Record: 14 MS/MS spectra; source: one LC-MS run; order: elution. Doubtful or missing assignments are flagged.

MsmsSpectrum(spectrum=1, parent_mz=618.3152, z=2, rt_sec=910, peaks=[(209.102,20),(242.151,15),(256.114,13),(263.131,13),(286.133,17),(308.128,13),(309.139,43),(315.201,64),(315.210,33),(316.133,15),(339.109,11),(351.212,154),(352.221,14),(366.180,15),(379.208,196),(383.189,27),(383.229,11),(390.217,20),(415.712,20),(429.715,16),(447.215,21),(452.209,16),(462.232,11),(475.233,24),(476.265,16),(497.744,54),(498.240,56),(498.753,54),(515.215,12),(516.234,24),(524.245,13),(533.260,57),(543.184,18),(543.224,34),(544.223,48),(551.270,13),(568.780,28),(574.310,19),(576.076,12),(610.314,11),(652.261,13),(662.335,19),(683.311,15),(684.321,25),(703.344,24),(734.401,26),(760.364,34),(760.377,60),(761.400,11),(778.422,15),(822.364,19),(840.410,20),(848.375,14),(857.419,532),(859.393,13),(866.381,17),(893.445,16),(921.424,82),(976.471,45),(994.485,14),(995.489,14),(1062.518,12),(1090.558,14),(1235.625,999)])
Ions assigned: no assignments
Best hit: no peptide assigned

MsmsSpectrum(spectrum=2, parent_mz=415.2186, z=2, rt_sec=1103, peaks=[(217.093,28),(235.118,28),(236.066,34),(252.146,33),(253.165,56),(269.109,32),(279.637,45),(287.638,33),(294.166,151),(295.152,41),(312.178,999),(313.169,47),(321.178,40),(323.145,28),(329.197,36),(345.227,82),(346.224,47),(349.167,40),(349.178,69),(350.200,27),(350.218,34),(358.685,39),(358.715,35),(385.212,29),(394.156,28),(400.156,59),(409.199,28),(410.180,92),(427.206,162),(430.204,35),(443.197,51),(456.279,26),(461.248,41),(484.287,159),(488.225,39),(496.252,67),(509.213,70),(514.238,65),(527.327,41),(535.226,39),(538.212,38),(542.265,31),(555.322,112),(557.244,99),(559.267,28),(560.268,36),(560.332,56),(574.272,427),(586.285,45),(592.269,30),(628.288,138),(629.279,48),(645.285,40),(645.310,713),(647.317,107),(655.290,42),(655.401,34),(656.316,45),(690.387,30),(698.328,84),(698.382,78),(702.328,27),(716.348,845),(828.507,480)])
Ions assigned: no assignments
Best hit: no reliable match

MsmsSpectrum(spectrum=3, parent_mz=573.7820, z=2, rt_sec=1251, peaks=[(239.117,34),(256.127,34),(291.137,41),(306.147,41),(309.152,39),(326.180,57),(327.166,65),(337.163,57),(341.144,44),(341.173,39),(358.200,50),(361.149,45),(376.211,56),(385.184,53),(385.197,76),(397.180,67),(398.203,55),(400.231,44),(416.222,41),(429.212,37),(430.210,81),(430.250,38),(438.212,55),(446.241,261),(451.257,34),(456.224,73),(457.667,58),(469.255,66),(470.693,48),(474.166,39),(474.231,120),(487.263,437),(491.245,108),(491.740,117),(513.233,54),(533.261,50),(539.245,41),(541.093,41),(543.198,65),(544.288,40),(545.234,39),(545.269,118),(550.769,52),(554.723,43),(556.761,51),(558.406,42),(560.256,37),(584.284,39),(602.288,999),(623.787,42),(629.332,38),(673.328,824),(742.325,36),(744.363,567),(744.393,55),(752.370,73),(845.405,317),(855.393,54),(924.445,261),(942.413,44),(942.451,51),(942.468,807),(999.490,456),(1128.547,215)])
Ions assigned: no assignments
Best hit: unassigned

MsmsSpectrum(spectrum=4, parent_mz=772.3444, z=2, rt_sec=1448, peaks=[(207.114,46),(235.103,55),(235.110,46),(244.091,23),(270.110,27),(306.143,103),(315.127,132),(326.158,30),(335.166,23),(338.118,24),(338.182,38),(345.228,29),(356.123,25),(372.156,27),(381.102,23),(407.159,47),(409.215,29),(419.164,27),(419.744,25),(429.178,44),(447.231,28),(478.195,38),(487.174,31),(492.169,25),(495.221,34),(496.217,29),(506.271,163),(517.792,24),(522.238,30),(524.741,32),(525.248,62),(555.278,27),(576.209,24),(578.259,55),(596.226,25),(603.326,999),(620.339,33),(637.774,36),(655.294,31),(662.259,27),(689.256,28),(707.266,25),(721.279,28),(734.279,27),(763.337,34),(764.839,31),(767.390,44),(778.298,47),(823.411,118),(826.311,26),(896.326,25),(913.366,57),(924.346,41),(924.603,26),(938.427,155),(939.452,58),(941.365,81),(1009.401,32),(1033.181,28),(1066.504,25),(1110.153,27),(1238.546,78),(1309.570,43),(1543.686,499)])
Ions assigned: no assignments
Best hit: not identified
Part of the spectrum fits: YAAGDQNGYPPAYR, charge 2, m/z 771.85; its peaks: b3 (306.143); y2 (338.182); b5 (478.195); y4 (506.271); y5 (603.326); y7 (823.411)

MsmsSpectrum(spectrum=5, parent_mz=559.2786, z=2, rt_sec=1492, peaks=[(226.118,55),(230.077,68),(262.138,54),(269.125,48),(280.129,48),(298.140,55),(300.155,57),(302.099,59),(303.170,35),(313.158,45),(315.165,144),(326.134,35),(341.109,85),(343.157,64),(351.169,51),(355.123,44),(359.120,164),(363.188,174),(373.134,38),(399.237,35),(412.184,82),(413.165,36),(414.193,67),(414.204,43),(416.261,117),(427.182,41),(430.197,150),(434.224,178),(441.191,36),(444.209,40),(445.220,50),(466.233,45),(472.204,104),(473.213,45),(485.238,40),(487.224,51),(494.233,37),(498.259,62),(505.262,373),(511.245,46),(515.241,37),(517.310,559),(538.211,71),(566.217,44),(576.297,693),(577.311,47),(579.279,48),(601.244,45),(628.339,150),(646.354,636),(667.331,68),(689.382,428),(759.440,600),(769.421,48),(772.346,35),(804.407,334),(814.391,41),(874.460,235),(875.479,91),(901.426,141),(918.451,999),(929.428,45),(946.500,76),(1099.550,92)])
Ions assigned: y6 (646.354); y7 +L (759.440); y8 +D (874.460); b4 (359.120); b5 +L (472.204); y6-18 (628.339); y6-17(2+) (315.165); y10-17(2+) (515.241); b4-18 (341.109); a5 (444.209); DLA internal (300.155)
Best hit: AGDDLAPSMLK
Reliability: 0.40
Competing matches: something else 0.60
Probably mixed in: SINDIAAATDK, charge 2, m/z 559.79; its peaks: y2 (262.138); y3 (363.188); y4 (434.224); y5 (505.262); y6 (576.297); y7 (689.382); y8 (804.407); y9 (918.451)

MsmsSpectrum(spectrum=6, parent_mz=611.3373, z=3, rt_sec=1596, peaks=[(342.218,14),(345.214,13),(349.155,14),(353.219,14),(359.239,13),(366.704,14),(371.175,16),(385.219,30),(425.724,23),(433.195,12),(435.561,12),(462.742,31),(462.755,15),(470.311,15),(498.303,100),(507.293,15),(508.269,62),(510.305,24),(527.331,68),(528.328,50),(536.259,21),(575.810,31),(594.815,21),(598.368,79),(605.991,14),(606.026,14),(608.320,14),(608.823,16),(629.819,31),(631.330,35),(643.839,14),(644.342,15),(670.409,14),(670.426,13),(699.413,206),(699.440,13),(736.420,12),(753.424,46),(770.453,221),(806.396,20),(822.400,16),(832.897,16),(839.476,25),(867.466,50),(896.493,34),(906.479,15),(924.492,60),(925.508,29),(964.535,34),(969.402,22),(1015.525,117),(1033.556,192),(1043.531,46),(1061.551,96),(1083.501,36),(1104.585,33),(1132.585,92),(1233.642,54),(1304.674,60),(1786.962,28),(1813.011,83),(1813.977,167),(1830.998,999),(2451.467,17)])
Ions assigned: no assignments
Best hit: not identified
Part of the spectrum fits: RVEIPSANGHATAPALAR, charge 3, m/z 611.00; its peaks: y3 (359.239); b3 (385.219); b4 (498.303); y5 (527.331); y6 (598.368); y7 (699.413); b7 (753.424); y8 (770.453); b8 (867.466); b9 (924.492); y10 (964.535); b10 (1061.551); b11 (1132.585); b13 (1304.674)

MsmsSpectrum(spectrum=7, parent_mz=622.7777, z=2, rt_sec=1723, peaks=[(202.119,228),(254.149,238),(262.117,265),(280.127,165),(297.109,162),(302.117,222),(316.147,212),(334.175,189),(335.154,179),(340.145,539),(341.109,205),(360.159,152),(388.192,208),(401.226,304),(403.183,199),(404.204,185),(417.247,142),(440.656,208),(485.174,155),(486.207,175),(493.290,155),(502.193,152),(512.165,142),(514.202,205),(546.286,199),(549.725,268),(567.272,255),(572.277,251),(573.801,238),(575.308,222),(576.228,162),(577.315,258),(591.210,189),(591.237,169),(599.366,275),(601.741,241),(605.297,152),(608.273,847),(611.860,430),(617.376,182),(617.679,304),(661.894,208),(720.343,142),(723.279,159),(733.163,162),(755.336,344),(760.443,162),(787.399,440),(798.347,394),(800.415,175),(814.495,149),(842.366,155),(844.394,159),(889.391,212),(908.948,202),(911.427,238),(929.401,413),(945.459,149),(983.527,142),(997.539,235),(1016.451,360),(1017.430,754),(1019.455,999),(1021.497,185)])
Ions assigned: no assignments
Best hit: no confident match

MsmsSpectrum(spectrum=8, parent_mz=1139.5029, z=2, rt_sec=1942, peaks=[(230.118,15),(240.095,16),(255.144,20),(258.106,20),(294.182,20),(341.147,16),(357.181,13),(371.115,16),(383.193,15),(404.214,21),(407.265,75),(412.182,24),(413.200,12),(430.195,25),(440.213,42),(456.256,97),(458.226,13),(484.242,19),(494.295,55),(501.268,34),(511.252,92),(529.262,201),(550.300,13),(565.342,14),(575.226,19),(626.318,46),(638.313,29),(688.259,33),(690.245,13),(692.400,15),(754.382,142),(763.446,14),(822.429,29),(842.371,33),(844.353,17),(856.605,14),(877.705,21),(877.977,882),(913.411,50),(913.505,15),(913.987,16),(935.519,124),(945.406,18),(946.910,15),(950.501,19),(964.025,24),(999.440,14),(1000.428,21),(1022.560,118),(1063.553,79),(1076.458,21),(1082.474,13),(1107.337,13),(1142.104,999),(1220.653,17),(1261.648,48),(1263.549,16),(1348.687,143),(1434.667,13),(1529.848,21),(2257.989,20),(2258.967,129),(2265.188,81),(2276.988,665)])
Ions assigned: no assignments
Best hit: unidentified
Part of the spectrum fits: NSADWNGVTANAYAGM[+15.9949]AYEQK, charge 2, m/z 1139.00; its peaks: y3 (404.214); y5 (638.313); y7 (842.371); b8 (844.353); y8 (913.411); b9 (945.406)

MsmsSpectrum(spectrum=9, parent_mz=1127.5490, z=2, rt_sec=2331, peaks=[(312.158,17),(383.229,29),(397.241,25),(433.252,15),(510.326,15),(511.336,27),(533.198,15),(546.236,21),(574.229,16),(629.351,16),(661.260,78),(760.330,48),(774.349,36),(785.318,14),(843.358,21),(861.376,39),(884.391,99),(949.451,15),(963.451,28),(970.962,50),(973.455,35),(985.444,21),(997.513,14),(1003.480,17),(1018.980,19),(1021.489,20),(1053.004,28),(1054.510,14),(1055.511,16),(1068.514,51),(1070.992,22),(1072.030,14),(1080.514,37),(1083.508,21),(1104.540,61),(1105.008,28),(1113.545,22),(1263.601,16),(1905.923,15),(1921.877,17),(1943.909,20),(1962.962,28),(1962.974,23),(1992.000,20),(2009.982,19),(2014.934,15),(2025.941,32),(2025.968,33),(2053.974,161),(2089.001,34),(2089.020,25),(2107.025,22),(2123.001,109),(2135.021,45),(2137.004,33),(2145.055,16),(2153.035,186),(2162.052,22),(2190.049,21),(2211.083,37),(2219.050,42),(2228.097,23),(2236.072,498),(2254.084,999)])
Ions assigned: no assignments
Best hit: no peptide assigned

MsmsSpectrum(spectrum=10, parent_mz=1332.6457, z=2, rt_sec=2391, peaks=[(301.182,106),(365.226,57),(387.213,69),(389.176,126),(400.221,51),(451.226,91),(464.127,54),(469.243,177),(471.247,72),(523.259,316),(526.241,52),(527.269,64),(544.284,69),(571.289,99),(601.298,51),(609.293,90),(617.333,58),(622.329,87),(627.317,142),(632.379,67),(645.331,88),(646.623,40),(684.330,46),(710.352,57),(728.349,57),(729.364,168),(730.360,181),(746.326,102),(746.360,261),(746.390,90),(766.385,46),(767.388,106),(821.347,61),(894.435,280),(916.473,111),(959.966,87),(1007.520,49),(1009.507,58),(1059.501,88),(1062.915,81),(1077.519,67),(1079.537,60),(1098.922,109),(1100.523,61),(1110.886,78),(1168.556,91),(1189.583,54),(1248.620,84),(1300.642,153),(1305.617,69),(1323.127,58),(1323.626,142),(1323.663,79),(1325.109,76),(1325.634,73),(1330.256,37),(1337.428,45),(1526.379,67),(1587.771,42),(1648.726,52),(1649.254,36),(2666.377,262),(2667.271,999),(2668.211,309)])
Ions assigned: no assignments
Best hit: no peptide assigned
Part of the spectrum fits: IGGTASGTTPAYGM[+15.9949]IDFIQGSVNYAR, charge 2, m/z 1332.14; its peaks: b5 (400.221); y4 (523.259); y5 (622.329); y7 (766.385); y9 (1007.520); b12 (1077.519)

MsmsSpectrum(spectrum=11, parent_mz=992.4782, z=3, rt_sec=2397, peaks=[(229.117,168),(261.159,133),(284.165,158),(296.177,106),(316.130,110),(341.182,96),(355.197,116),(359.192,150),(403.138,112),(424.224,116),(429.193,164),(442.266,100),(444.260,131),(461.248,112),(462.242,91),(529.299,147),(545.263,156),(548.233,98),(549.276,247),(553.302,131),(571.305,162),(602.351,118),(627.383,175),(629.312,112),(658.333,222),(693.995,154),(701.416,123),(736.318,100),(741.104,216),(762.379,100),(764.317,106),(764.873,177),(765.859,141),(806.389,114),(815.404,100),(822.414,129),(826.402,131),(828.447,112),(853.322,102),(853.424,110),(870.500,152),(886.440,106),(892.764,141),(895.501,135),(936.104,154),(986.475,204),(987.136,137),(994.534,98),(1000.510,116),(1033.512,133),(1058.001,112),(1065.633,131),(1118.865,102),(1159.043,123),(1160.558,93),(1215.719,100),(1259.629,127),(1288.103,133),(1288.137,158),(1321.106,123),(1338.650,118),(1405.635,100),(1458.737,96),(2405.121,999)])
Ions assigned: no assignments
Best hit: none found

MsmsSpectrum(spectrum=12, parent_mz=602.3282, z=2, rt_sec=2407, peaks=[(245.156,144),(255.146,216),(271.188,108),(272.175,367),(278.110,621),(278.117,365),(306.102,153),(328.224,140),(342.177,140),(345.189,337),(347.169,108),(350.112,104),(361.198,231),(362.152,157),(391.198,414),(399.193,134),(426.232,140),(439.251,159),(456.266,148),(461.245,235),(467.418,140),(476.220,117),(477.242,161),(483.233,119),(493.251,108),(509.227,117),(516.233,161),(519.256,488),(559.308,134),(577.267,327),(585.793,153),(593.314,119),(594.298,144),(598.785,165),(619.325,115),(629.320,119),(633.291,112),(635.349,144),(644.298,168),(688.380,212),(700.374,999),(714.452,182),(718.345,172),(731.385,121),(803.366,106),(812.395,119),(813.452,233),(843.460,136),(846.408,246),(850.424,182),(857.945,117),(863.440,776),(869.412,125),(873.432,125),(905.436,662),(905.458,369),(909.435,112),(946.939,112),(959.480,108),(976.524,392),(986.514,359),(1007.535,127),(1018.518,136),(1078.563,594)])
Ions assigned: no assignments
Best hit: not identified

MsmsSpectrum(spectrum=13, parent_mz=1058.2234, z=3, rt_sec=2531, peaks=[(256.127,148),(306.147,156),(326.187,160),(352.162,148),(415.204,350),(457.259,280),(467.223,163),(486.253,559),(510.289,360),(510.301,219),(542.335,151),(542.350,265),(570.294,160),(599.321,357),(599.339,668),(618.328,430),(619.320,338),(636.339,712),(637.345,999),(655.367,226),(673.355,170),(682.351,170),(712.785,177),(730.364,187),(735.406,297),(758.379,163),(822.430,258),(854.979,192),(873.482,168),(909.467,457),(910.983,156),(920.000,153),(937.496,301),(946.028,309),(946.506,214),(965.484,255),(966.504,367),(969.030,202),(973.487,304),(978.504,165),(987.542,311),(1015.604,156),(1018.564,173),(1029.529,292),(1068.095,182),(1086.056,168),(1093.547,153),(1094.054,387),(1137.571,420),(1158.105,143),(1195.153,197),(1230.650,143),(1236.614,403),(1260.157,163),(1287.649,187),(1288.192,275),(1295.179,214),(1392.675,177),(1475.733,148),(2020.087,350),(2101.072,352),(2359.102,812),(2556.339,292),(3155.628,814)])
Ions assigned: no assignments
Best hit: unidentified
Part of the spectrum fits: TLLEAAPSPGAVVNTSSIAGVVGNGSSVPYAASK, charge 3, m/z 1057.89; its peaks: b6 (599.339); y6 (636.339); y7 (735.406); y8 (822.430); y9 (909.467); b10 (937.496); y13 (1236.614)

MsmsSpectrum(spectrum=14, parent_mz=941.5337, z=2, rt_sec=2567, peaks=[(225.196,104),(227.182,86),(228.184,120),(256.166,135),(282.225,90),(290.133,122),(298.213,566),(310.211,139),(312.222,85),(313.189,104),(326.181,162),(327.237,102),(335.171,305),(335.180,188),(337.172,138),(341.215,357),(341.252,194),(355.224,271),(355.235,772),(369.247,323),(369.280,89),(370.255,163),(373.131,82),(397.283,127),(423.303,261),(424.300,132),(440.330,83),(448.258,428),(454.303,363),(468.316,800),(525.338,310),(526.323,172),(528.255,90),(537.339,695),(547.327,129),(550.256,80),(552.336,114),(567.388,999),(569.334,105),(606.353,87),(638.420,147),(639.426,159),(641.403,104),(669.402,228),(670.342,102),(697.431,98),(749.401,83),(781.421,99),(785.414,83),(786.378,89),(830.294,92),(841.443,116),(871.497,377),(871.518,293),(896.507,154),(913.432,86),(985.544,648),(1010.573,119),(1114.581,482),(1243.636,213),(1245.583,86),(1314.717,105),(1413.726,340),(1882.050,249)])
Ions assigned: y3 +MGK (335.171); y4 +L (448.258); y5 +V (547.327); y8 +PNL (871.497); y9 +N (985.544); y10 +E (1114.581); y11 +E (1243.636); y13 +VA (1413.726); b3 +LLA (298.213); b4 +A (369.247); b5 +V (468.316); b6 +V (567.388); b7 +A (638.420); b9 +EE (896.507); a4 (341.252); LAA internal (256.166); AAVV internal (341.215); LAAV internal (355.235); EEN internal (373.131); PNLVL internal (537.339); b7 iso1 (639.426)
Best hit: LLAAVVAEENPNLVLMGK selected as M+1
Reliability: 0.90
Competing matches: none close

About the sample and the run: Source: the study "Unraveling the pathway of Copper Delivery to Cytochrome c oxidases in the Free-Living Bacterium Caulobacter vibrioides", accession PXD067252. Sample species: Caulobacter vibrioides NA1000. Sample conditions: strain: NA1000; material: whole cells. Proteins were subjected to digestion with trypsin. Run on timsTOF Pro.